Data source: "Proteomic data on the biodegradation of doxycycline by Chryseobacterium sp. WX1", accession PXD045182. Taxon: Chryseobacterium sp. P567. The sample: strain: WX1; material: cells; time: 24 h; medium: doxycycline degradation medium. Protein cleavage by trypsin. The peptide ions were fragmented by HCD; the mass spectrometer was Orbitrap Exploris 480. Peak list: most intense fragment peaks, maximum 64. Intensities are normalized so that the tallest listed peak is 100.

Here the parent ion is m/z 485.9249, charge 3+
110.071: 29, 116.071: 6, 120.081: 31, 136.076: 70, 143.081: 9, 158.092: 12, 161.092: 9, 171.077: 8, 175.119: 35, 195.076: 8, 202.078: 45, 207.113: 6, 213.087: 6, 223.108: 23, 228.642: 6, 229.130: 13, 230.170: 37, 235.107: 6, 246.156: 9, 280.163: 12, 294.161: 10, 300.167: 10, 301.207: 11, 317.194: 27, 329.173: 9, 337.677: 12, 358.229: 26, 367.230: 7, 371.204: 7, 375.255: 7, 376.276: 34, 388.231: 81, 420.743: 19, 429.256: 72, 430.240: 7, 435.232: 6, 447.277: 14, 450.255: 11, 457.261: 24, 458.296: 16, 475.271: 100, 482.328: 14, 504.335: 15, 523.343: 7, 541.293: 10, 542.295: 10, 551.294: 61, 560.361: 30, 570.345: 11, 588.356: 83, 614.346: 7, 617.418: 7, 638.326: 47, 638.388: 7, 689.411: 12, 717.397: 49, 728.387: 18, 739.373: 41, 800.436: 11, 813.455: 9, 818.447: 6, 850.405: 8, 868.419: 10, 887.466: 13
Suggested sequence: [TMT6plex]-ASSLETSYAAAR (prob. 0.99)
Modified residues: a TMT 6/10/11-plex tag on the N-terminus
Monoisotopic mass: 1454.7568 Da
Mass error: -2.7 ppm
Intensity explained: 63%
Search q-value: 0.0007
Measured neutral mass: 1454.753 Da
Residues the ladder does not order: none
What each peak is:
m/z 136.076: Imm-Y
m/z 143.081: int AA
m/z 158.092: y1-NH3
m/z 175.119: y1
m/z 207.113: int YA-CO
m/z 229.130: y2-NH3
m/z 230.170: tag ion
m/z 235.107: int YA
m/z 246.156: y2
m/z 300.167: y3-NH3
m/z 301.207: b1
m/z 317.194: y3
m/z 371.204: y4-NH3
m/z 388.231: y4
m/z 447.277: a3
m/z 457.261: b3-H2O
m/z 475.271: b3
m/z 551.294: y5
m/z 560.361: a4
m/z 570.345: b4-H2O
m/z 588.356: b4
m/z 638.326: y6
m/z 717.397: b5
m/z 728.387: precursor 2+
m/z 739.373: y7
m/z 800.436: b6-H2O
m/z 818.447: b6
m/z 850.405: y8-H2O
m/z 868.419: y8
m/z 887.466: b7-H2O